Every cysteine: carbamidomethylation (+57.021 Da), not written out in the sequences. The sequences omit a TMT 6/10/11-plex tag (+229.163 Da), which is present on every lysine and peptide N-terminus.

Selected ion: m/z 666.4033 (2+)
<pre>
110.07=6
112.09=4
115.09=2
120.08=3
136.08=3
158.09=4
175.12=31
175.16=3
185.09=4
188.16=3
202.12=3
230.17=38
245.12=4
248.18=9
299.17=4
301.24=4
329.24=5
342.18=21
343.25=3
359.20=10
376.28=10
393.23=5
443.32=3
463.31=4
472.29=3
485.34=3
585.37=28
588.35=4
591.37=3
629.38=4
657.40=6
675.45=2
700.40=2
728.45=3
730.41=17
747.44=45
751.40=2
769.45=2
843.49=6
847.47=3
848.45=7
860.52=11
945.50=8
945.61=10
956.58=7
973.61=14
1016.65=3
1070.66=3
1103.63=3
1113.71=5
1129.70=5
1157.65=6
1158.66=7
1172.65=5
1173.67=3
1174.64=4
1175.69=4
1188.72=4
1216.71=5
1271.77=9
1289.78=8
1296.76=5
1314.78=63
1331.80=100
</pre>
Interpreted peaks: 1331.80: prec | 747.44: b4 | 230.17: intact tag | 175.12: y1 | 585.37: y5 | 342.18: y3-NH3 | 730.41: b4-NH3 | 973.61: b6 | 860.52: b5 | 945.61: a6 | 359.20: y3 | 956.58: b6-NH3 | 843.49: b5-NH3 | 657.40: prec-H2O^2 | 329.24: b1 | 245.12: y2-NH3 | 301.24: a1 | 112.09: Imm-R-NH3 | 158.09: y1-NH3 | 120.08: Imm-F | 847.47: y7 | 1070.66: b7 | 472.29: y4 | 485.34: b2 | 700.40: y6
Best candidate: VRFDILPSR
Chance of being right: 0.99
Chemical formula: C58[13C]4H103N16[15N]O15; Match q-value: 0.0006; Protein match: Protein-glutamine gamma-glutamyltransferase E (TGM3, Q08188); Position in protein: 657-665; Measured neutral mass: 1330.792 Da

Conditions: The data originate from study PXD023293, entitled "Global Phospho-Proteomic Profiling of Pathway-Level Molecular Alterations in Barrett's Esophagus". The sample analysed here came from Homo sapiens. The sample: material: esophageal biopsy; multiplexed: Barrett's esophagus, paired adjacent normal and non-Barrett's control biopsies. Digestion: trypsin. Instrument used: Q Exactive HF-X. These are deconvoluted peaks, so an ion of higher charge, the precursor included, can appear at its 1+ m/z.